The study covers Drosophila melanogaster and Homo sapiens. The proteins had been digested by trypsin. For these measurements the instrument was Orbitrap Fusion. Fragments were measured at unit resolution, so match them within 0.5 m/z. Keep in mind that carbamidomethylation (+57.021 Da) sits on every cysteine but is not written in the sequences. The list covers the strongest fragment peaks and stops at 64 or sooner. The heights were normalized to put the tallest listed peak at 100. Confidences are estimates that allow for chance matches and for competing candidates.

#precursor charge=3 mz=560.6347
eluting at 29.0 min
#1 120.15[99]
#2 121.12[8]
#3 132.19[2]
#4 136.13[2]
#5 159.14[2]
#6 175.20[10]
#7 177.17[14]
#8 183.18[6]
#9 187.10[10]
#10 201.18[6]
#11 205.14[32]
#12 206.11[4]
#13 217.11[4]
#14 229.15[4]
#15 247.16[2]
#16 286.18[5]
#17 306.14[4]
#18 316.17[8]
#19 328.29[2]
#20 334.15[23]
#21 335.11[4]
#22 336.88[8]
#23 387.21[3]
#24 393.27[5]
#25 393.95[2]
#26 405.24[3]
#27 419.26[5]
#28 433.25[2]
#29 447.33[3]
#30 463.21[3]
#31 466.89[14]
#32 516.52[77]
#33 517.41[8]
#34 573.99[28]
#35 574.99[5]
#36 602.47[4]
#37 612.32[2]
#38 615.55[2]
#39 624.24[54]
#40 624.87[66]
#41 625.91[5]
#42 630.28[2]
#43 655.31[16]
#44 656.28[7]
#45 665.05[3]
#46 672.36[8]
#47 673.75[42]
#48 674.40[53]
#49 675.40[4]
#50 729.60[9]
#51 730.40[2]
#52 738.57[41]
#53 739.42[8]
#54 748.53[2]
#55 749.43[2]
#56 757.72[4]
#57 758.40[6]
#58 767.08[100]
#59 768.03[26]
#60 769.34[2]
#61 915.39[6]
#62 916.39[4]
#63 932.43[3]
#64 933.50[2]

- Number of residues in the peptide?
  It has 14 residues.

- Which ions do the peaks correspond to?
  175.20 -> y1 +R, 419.26 -> y3 +PF, 672.36 -> y5 +PR, 932.43 -> y7 +FI, 466.89 -> y7++, 516.52 -> y8++ +V, 573.99 -> y9++ +D, 624.24 -> y10++ +T, 673.75 -> y11++ +V, 738.57 -> y12++ +E, 767.08 -> y13++ +G, 205.14 -> b2 +FG, 334.15 -> b3 +E, 433.25 -> b4 +V, 748.53 -> b7 +TDV, 655.31 -> y5-NH3, 729.60 -> y12-H2O++, 187.10 -> b2-H2O, 316.17 -> b3-H2O, 177.17 -> a2, 306.14 -> a3, 120.15 -> immonium F, 656.28 -> y5-NH3 isotope, 933.50 -> y7 isotope

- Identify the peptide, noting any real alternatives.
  {"FGEVTDVFIPRPFR": "secure, 99%"}

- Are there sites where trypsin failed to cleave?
  No.

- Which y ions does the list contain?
  y1, y3, y5, y7, y8, y9, y10, y11, y12 and y13.

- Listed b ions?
  b2, b3, b4 and b7.